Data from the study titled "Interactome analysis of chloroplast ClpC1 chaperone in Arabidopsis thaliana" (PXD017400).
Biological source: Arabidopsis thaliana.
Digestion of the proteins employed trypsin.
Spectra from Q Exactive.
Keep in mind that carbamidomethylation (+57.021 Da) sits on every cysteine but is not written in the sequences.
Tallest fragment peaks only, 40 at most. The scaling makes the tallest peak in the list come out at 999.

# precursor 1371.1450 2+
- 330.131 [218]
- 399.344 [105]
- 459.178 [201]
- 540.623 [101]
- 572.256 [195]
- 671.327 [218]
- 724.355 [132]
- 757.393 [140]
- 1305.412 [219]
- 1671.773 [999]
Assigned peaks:
y13: 1671.773
b3: 330.131
b4: 459.178
b5: 572.256
b6: 671.327
b7-H2O: 724.355
ID: DDVELVAVNDPFITTEYMTYMFK - 0.60
Precursor neutral mass: 2740.275 Da